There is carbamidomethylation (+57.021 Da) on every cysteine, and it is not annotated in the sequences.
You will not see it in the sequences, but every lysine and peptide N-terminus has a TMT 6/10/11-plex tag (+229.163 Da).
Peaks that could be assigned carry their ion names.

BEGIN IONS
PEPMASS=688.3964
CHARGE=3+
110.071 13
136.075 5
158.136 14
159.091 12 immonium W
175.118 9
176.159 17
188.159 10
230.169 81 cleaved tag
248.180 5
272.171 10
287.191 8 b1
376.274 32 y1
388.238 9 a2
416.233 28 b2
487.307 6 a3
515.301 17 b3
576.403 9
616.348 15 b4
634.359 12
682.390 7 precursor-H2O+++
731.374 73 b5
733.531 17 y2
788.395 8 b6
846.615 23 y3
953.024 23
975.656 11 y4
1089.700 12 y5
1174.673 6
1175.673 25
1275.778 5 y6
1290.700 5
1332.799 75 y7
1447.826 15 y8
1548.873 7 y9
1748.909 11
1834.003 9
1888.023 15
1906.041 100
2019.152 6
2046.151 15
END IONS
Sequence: GEVTDGWNEIKK
Confidence: almost certain
Formula: C84[13C]12H154N19[15N]3O27
Monoisotopic mass: 2062.1667 Da
Precursor error: +0.3 ppm
Share of listed intensity explained: 59%
Source protein: ADF-H domain-containing protein (NEMVEDRAFT_v1g236923, A7S4X7)
Location: 8-19
Observed mass: 2062.167 Da

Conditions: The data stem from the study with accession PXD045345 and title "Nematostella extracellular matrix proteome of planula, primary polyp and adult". Taxonomy: Nematostella vectensis. Mesoglea decellularized with N-lauryl-sarcosinate and water washes; proteins solubilized in 1 M DTT at 90 °C, TCA precipitated, SP3 trypsin digestion, TMT10plex labelling pooled as TMT9plex, offline high pH RP fractionation, LC-MS/MS on Q Exactive. Recorded for this sample: material: decellularized mesoglea (extracellular matrix). Digestion protease: trypsin. Measured on Q Exactive.